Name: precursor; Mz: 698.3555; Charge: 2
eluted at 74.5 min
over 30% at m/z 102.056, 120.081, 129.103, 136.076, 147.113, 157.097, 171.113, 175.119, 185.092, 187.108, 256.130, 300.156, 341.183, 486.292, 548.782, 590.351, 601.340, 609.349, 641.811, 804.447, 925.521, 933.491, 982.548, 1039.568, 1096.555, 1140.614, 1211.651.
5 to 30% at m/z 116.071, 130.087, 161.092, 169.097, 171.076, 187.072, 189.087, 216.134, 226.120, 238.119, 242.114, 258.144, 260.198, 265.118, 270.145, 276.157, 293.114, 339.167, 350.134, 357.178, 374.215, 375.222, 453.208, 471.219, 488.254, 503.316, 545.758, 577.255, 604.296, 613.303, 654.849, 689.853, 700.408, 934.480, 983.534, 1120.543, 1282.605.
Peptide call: LGEYEDVSKVEK
Conf.: 0.99
Mods: none | Molecular formula: C61H98N14O23 | Precursor mass error: +2.5 ppm | Backbone bonds with an ion: 10 of 11 | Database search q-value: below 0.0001 | Protein's organism: Mus musculus | Measured neutral mass: 1394.696 Da
Interpreted peaks: [(300.156, "b3+"), (804.447, "y7+"), (933.491, "y8+"), (171.113, "b2+"), (641.811, "y11++"), (1096.555, "y9+"), (129.103, "y1-H2O+"), (590.351, "y5+"), (102.056, "imm. E"), (147.113, "y1+"), (136.076, "imm. Y"), (486.292, "y4-NH3+"), (548.782, "y9++"), (258.144, "y2-H2O+"), (1282.605, "y11+"), (375.222, "y3+"), (130.087, "y1-NH3+"), (276.157, "y2+"), (604.296, "y10-H2O++"), (1120.543, "b10+"), (613.303, "y10++"), (350.134, "internal GEY"), (503.316, "y4+")]

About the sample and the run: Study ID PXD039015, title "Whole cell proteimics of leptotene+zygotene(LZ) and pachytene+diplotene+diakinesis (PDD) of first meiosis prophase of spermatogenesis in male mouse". Species of origin: Mus musculus. Proteins were subjected to digestion with trypsin. Instrument = Q Exactive Plus; fragmentation = HCD.